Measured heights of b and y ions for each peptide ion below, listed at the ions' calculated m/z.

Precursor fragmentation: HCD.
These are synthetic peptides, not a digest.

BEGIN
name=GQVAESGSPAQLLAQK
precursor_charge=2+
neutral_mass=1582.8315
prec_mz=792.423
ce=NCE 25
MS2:
147.113 (11) [y1+]
186.087 (50) [b2+]
285.156 (48) [b3+]
346.208 (29) [y3+]
356.193 (23) [b4+]
459.293 (15) [y4+]
485.235 (20) [b5+]
572.267 (14) [b6+]
572.377 (12) [y5+]
614.830 (10) [y12++]
650.349 (10) [y13++]
699.883 (12) [y14++]
716.321 (17) [b8+]
868.525 (69) [y8+]
955.557 (32) [y9+]
1012.579 (63) [y10+]
1099.611 (100) [y11+]
1125.553 (13) [b12+]
1228.653 (52) [y12+]
1299.690 (62) [y13+]
1398.759 (18) [y14+]
END

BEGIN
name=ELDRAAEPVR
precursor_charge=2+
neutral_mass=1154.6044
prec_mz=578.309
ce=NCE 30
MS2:
175.119 (67) [y1+]
371.240 (100) [y3+]
399.733 (100) [y7++]
513.788 (67) [y9++]
785.379 (100) [b7+]
981.500 (33) [b9+]
END

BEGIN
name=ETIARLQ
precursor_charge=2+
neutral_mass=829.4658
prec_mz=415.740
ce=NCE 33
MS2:
147.076 (9) [y1+]
231.098 (3) [b2+]
260.160 (6) [y2+]
416.262 (23) [y3+]
487.299 (100) [y4+]
600.383 (50) [y5+]
684.404 (2) [b6+]
701.430 (6) [y6+]
END

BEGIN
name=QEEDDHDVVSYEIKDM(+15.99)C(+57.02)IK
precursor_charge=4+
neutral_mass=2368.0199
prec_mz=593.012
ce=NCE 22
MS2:
434.874 (10) [y10+++]
462.238 (19) [y7++]
467.897 (10) [y11+++]
526.759 (10) [y8++]
584.948 (5) [y14+++]
608.291 (19) [y9++]
623.290 (33) [y15+++]
651.807 (100) [y10++]
661.633 (43) [y16+++]
701.341 (33) [y11++]
704.647 (52) [y17+++]
741.645 (5) [b18+++]
747.661 (10) [y18+++]
750.875 (10) [y12++]
808.389 (10) [y13++]
END

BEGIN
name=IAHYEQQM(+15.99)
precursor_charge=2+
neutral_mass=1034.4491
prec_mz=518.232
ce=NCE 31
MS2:
166.053 (100) [y1+]
185.128 (4) [b2+]
294.112 (16) [y2+]
322.187 (43) [b3+]
371.680 (16) [b6++]
422.170 (3) [y3+]
435.709 (4) [b7++]
485.251 (18) [b4+]
614.293 (29) [b5+]
742.352 (42) [b6+]
851.335 (2) [y6+]
870.410 (34) [b7+]
922.372 (2) [y7+]
END

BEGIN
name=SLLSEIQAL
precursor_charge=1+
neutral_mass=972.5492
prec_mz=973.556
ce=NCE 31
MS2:
132.102 (14) [y1+]
201.123 (96) [b2+]
314.207 (90) [b3+]
331.198 (37) [y3+]
401.239 (49) [b4+]
444.282 (16) [y4+]
530.282 (100) [b5+]
643.366 (45) [b6+]
771.425 (16) [b7+]
842.462 (35) [b8+]
END

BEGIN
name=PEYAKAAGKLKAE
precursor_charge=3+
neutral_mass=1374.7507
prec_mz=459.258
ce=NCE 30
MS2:
148.060 (34) [y1+]
219.098 (21) [y2+]
227.103 (63) [b2+]
294.689 (2) [y5++]
295.153 (3) [b5++]
323.200 (9) [y6++]
330.671 (17) [b6++]
347.193 (20) [y3+]
358.719 (17) [y7++]
366.190 (10) [b7++]
390.166 (21) [b3+]
394.237 (17) [y8++]
458.285 (31) [y9++]
460.277 (20) [y4+]
461.203 (15) [b4+]
493.803 (28) [y10++]
515.290 (3) [b10++]
575.335 (100) [y11++]
579.338 (10) [b11++]
588.372 (6) [y5+]
589.298 (7) [b5+]
614.856 (7) [b12++]
639.856 (81) [y12++]
645.393 (30) [y6+]
660.335 (5) [b6+]
716.430 (26) [y7+]
731.372 (2) [b7+]
787.467 (26) [y8+]
915.562 (6) [y9+]
986.599 (3) [y10+]
1029.573 (2) [b10+]
END

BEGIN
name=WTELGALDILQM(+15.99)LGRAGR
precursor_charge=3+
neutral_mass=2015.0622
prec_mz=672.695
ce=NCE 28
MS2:
175.119 (1) [y1+]
288.134 (18) [b2+]
417.177 (11) [b3+]
452.743 (2) [y8++]
509.285 (4) [y9++]
530.261 (4) [b4+]
565.827 (12) [y10++]
623.340 (19) [y11++]
679.882 (26) [y12++]
715.401 (19) [y13++]
743.912 (100) [y14++]
800.454 (50) [y15++]
864.975 (88) [y16++]
915.499 (44) [y17++]
921.483 (2) [b17++]
END

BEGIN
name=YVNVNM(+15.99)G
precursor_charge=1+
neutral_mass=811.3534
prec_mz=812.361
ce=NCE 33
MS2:
223.075 (26) [y2+]
263.139 (47) [b2+]
337.118 (49) [y3+]
377.182 (100) [b3+]
436.186 (7) [y4+]
476.250 (12) [b4+]
550.229 (4) [y5+]
590.293 (7) [b5+]
END

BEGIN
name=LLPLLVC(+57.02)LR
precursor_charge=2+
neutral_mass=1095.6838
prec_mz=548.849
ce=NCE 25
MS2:
227.175 (5) [b2+]
324.228 (2) [b3+]
435.765 (100) [y7++]
448.234 (2) [y3+]
492.307 (1) [y8++]
547.302 (5) [y4+]
660.386 (9) [y5+]
773.470 (2) [y6+]
870.523 (16) [y7+]
END

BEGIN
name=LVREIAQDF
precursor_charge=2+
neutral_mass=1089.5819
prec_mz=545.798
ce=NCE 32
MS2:
166.086 (83) [y1+]
213.160 (6) [b2+]
281.113 (58) [y2+]
306.197 (1) [b5++]
341.716 (4) [b6++]
369.261 (9) [b3+]
405.745 (2) [b7++]
409.172 (4) [y3+]
463.259 (5) [b8++]
480.209 (1) [y4+]
498.303 (20) [b4+]
611.388 (61) [b5+]
682.425 (100) [b6+]
810.483 (98) [b7+]
878.437 (15) [y7+]
925.510 (84) [b8+]
977.505 (4) [y8+]
END

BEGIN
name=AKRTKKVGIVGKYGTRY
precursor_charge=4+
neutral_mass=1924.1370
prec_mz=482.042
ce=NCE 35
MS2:
182.081 (6) [y1+]
200.139 (2) [b2+]
248.629 (1) [y4++]
293.195 (7) [b5++]
330.161 (11) [y5++]
338.182 (2) [y2+]
356.240 (5) [b3+]
357.243 (39) [b6++]
394.208 (7) [y6++]
406.777 (32) [b7++]
422.719 (10) [y7++]
422.950 (6) [b12+++]
435.288 (11) [b8++]
439.230 (8) [y3+]
447.594 (3) [y12+++]
457.288 (2) [b4+]
472.253 (17) [y8++]
477.305 (10) [b13+++]
491.830 (31) [b9++]
496.251 (100) [y4+]
528.795 (4) [y9++]
541.364 (29) [b10++]
557.306 (32) [y10++]
569.875 (26) [b11++]
576.009 (3) [y15+++]
585.383 (22) [b5+]
606.840 (16) [y11++]
618.707 (3) [y16+++]
633.922 (24) [b12++]
659.315 (69) [y5+]
670.888 (3) [y12++]
713.478 (8) [b6+]
787.410 (4) [y6+]
812.547 (2) [b7+]
844.431 (18) [y7+]
869.568 (2) [b8+]
943.500 (6) [y8+]
982.652 (2) [b9+]
END

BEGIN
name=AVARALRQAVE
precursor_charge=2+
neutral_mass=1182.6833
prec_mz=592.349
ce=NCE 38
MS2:
171.113 (100) [b2+]
242.150 (12) [b3+]
247.129 (40) [y2+]
369.740 (91) [b7++]
398.251 (30) [b4+]
433.770 (40) [b8++]
446.225 (4) [y4+]
469.288 (76) [b5+]
471.778 (10) [y8++]
507.296 (22) [y9++]
518.822 (62) [b10++]
556.830 (7) [y10++]
582.372 (25) [b6+]
602.326 (19) [y5+]
715.410 (28) [y6+]
738.473 (14) [b7+]
786.447 (72) [y7+]
937.569 (4) [b9+]
942.548 (2) [y8+]
1013.585 (3) [y9+]
END

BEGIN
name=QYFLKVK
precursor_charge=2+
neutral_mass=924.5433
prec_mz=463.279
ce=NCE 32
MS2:
147.113 (84) [y1+]
246.181 (70) [y2+]
292.129 (10) [b2+]
317.718 (33) [y5++]
374.276 (82) [y3+]
399.250 (6) [y6++]
439.198 (9) [b3+]
487.360 (76) [y4+]
634.429 (100) [y5+]
779.445 (9) [b6+]
797.492 (16) [y6+]
END